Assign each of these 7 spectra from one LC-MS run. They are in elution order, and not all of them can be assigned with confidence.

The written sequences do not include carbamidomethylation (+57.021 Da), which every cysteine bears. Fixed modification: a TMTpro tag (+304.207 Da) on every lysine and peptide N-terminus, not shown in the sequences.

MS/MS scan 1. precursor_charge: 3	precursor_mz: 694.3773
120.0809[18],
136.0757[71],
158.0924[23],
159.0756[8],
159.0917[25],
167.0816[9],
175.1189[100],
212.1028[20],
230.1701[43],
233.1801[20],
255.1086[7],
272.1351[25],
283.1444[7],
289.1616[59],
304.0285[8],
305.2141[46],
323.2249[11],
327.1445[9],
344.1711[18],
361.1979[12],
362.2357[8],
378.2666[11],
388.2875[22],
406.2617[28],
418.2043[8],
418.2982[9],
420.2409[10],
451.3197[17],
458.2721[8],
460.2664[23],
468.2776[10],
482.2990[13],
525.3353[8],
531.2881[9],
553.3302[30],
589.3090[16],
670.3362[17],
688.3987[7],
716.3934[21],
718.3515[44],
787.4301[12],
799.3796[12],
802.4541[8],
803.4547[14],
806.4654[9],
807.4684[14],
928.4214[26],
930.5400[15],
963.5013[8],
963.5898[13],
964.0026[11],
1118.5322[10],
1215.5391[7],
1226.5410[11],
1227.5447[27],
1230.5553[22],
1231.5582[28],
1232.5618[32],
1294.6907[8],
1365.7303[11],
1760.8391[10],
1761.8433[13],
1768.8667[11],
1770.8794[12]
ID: TFYASEDKLENR [99%]
Chemical formula: C80[13C]14H147N19[15N]4O29
Matched intensity: 45%
Observed mass: 2080.110 Da
Marked peaks: 120.0809 = F immonium | 136.0757 = Y immonium | 158.0924 = y1-17 | 159.0756 = int AS | 175.1189 = y1 | 272.1351 = y2-17 | 289.1616 = y2 | 305.2141 = whole tag | 378.2666 = a1 | 406.2617 = b1 | 418.2043 = y3 | 482.2990 = y5^2 | 525.3353 = a2 | 531.2881 = y4 | 553.3302 = b2 | 688.3987 = a3 | 716.3934 = b3 | 787.4301 = b4 | 963.5898 = y5 | 1118.5322 = b7 | 1294.6907 = y8 | 1365.7303 = y9

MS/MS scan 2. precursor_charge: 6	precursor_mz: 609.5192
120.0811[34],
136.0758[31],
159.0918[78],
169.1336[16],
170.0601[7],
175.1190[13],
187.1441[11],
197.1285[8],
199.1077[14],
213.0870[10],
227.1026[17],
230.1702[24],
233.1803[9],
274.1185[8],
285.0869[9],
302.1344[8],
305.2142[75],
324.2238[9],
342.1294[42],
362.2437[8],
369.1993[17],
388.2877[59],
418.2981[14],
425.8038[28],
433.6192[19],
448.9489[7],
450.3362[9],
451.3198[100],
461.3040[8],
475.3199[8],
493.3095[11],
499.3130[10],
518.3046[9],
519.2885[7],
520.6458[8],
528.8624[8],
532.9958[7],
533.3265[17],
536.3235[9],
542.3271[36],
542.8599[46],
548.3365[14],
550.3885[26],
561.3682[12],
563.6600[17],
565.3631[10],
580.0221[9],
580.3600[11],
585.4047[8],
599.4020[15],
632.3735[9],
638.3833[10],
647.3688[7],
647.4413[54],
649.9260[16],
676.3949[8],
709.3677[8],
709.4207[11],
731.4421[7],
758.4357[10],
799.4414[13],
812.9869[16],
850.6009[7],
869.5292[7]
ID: IKPHLM[+15.9949]SQELPEDWDKQPVK selected as M+1 [95%]
Chemical formula: C141[13C]28H272N32[15N]8O45S
Matched intensity: 46%
Protein match: Protein disulfide-isomerase (P4hb, P04785)
Observed mass: 3651.072 Da (M+1 peak)
Marked peaks: 159.0918 = W immonium | 305.2142 = whole tag | 324.2238 = y3^2 | 342.1294 = int PED | 362.2437 = b4^3 | 418.2981 = b1 | 425.8038 = b2^2 | 448.9489 = b6^3 | 451.3198 = y1 | 520.6458 = b8^3 | 542.8599 = b4^2 | 550.3885 = y2 | 563.6600 = b9^3 | 599.4020 = b5^2 | 647.4413 = y3 | 676.3949 = int DKQ | 850.6009 = b2

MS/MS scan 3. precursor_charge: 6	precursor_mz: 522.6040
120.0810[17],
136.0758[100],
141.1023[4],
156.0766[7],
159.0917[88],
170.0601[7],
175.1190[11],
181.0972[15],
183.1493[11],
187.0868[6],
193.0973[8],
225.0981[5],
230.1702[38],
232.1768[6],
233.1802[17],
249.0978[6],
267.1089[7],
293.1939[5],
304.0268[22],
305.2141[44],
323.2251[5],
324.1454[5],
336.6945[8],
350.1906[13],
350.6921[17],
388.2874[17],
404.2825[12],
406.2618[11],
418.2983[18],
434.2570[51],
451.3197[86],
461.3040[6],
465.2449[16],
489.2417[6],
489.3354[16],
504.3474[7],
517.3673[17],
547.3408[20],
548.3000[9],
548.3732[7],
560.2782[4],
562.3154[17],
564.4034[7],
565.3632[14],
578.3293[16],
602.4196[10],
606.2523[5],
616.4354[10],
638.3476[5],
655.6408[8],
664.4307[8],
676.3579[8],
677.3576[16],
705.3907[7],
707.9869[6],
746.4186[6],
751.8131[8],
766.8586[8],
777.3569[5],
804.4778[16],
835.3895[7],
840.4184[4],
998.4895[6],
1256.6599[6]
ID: EWGYASHNGPEHWHELYPIAK selected as M+1 [80%]
Observed mass: 3129.580 Da (M+1 peak)
Marked peaks: 136.0758 = Y immonium | 159.0917 = W immonium | 305.2141 = whole tag | 406.2618 = a1 | 434.2570 = b1 | 451.3197 = y1 | 504.3474 = y2-18 | 677.3576 = b3 | 707.9869 = b15^3 | 766.8586 = b11^2 | 835.3895 = b12^2 | 840.4184 = b4 | 998.4895 = b6

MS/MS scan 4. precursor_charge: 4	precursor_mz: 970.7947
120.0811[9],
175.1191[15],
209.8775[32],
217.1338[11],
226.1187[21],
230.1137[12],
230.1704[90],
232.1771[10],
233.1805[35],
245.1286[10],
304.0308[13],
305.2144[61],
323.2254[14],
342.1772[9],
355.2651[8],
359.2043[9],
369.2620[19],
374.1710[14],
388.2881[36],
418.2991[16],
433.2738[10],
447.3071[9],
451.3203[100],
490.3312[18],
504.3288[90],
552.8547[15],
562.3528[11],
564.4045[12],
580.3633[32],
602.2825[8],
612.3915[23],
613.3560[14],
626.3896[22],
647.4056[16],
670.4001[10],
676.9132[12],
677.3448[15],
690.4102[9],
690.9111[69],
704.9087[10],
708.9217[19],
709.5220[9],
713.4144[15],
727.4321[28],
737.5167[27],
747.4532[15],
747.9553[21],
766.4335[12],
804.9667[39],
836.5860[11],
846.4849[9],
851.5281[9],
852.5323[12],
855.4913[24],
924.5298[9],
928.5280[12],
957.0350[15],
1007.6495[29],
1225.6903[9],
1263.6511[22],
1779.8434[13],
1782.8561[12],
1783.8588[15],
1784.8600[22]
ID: KVGNPFELDTQQGPQVDKEQFEK selected as M+2 [98%]
Chemical formula: C149[13C]28H281N35[15N]8O52
Matched intensity: 59%
Protein match: Aldehyde dehydrogenase X, mitochondrial (Aldh1b1, Q66HF8)
Observed mass: 3879.150 Da (M+2 peak)
Marked peaks: 120.0811 = F immonium | 217.1338 = int PF-28 | 226.1187 = int PQ | 230.1137 = int TQ | 245.1286 = int PF | 305.2144 = whole tag | 369.2620 = b1^2 | 374.1710 = int PFE | 447.3071 = b3^2 | 451.3203 = y1 | 504.3288 = b4^2 | 552.8547 = b5^2 | 562.3528 = y2-18 | 580.3633 = y2 | 602.2825 = int PFELD | 626.3896 = b6^2 | 647.4056 = int VDK | 690.4102 = int KEQ | 690.9111 = b7^2 | 708.9217 = y6^2 | 709.5220 = a1 | 727.4321 = y3 | 737.5167 = b1 | 747.4532 = b8^2 | 747.9553 = b8^2 M+1 | 766.4335 = y7^2 | 804.9667 = b9^2 | 836.5860 = b2 | 846.4849 = b10-18^2 | 855.4913 = y4 | 928.5280 = y10^2 | 957.0350 = y11^2 | 1007.6495 = b4

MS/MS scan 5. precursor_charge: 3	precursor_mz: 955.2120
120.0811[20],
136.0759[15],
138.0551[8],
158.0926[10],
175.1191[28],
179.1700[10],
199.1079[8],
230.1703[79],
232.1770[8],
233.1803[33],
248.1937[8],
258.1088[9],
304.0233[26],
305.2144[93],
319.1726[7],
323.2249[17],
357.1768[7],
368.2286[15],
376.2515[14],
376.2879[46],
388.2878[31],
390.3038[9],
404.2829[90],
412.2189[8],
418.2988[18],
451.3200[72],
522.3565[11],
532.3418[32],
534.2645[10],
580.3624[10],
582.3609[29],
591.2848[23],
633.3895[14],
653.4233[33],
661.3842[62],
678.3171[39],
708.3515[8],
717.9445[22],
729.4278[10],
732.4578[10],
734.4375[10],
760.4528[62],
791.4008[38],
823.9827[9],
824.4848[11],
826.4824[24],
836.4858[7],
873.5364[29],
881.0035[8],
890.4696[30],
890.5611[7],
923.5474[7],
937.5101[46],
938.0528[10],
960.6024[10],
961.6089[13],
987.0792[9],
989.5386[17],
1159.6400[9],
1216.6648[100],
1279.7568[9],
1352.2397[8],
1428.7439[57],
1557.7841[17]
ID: VQEVLKEPDGGLVVLSGGGTSGR selected as M+1 [99%]
Chemical formula: C112[13C]14H214N30[15N]4O40
Matched intensity: 60%
Protein match: Glucokinase regulatory protein (Gckr, Q07071)
Observed mass: 2862.614 Da (M+1 peak)
Marked peaks: 158.0926 = y1-17 | 175.1191 = y1 | 258.1088 = int QE | 305.2144 = whole tag | 319.1726 = y3 | 357.1768 = int QEV | 376.2879 = a1 | 404.2829 = b1 | 532.3418 = b2 | 534.2645 = y6 | 591.2848 = y7 | 633.3895 = a3 | 653.4233 = b6^2 | 661.3842 = b3 | 678.3171 = y8 | 717.9445 = b7^2 | 732.4578 = a4 | 760.4528 = b4 | 791.4008 = y9 | 823.9827 = b9^2 | 824.4848 = b9^2 M+1 | 873.5364 = b5 | 881.0035 = b11^2 | 890.4696 = y10 | 987.0792 = b13^2 | 989.5386 = y11 | 1159.6400 = y13 | 1216.6648 = y14 | 1428.7439 = y16 | 1557.7841 = y17

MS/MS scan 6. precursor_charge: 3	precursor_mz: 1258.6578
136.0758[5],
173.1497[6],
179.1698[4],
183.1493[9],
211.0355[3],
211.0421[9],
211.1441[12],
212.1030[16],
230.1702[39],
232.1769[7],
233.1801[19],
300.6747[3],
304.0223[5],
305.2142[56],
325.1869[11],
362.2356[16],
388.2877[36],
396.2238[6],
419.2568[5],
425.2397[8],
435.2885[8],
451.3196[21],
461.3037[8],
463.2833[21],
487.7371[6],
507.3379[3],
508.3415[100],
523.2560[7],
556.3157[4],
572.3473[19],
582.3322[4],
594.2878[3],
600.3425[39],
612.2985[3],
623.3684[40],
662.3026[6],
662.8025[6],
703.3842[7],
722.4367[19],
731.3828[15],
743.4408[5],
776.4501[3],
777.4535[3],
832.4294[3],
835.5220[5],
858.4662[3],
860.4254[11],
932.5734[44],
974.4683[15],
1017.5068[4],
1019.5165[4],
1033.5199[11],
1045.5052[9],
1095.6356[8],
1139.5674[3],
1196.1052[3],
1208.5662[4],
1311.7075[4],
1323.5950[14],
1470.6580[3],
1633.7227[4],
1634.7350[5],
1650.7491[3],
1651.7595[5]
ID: GTHMENAYDFYKPNLASEYPLVDGK selected as M+2 [95%]; GTHMENAYDFYKPN[+0.9840]LASEYPLVDGK selected as M+1 [5%]
Chemical formula: C153[13C]21H262N34[15N]6O50S
Matched intensity: 78%
Protein match: Hydroxymethylglutaryl-CoA synthase, mitochondrial (Hmgcs2, P22791)
Observed mass: 3772.952 Da (M+2 peak)
Marked peaks (first sequence): 136.0758 = Y immonium | 183.1493 = int PL-28 | 211.1441 = int PL | 212.1030 = int PN | 300.6747 = b3^2 | 305.2142 = whole tag | 325.1869 = int PNL | 362.2356 = b1 | 396.2238 = int PNLA | 425.2397 = int PLVD | 435.2885 = a2 | 451.3196 = y1 | 463.2833 = b2 | 487.7371 = b6^2 | 508.3415 = y2 | 523.2560 = b7^2 | 572.3473 = a3 | 582.3322 = b3-18 | 600.3425 = b3 | 612.2985 = int PNLASE | 623.3684 = y3 | 662.3026 = b9^2 | 662.8025 = b9^2 M+1 | 703.3842 = a4 | 722.4367 = y4 | 731.3828 = b4 | 743.4408 = int FYK | 832.4294 = a5 | 835.5220 = y5 | 858.4662 = int DFYK | 860.4254 = b5 | 932.5734 = y6 | 974.4683 = b6 | 1017.5068 = a7 | 1033.5199 = b12^2 | 1045.5052 = b7 | 1095.6356 = y7 | 1208.5662 = b8 | 1311.7075 = y9 | 1323.5950 = b9 | 1470.6580 = b10 | 1633.7227 = b11 | 1634.7350 = b11 M+1

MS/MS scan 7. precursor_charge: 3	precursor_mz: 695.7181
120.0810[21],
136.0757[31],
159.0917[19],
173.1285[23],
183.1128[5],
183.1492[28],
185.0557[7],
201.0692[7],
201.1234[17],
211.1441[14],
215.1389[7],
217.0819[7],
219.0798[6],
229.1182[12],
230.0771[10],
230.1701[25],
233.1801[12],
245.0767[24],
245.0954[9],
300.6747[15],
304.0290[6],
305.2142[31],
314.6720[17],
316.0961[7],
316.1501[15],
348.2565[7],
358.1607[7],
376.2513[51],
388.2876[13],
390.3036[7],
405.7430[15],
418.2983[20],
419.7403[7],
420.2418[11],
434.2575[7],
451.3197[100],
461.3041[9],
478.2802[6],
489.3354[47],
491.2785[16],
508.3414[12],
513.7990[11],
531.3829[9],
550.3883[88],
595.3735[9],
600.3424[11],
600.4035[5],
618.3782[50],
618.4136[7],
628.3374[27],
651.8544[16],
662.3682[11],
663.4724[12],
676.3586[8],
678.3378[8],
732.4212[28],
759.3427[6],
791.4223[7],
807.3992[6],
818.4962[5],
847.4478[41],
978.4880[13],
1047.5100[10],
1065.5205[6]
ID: ALENN[+0.9840]MSLDEIVK [98%]
Chemical formula: C78[13C]14H155N17[15N]4O30S
Matched intensity: 56%
Protein match: Carbamoyl-phosphate synthase [ammonia], mitochondrial (Cps1, P07756)
Observed mass: 2084.132 Da
Marked peaks: 173.1285 = int SL-28 | 183.1128 = int SL-18 | 201.0692 = int MS-18 | 201.1234 = int SL | 217.0819 = int DE-28 | 219.0798 = int MS | 229.1182 = int LD | 230.0771 = int NN[+0.9840] | 245.0767 = int DE | 305.2142 = whole tag | 316.1501 = int SLD | 348.2565 = a1 | 358.1607 = int LDE | 376.2513 = b1 | 451.3197 = y1 | 489.3354 = b2 | 550.3883 = y2 | 618.3782 = b3 | 663.4724 = y3 | 732.4212 = b4 | 847.4478 = b5 | 978.4880 = b6 | 1047.5100 = b7-18 | 1065.5205 = b7

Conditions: Sample from Rattus norvegicus. Recorded for this sample: strain: Wistar (RjHan:WI), male; material: liver; fraction: 2. Digestion of the proteins employed trypsin. The measurements used Q Exactive HF as the mass spectrometer and HCD for fragmentation.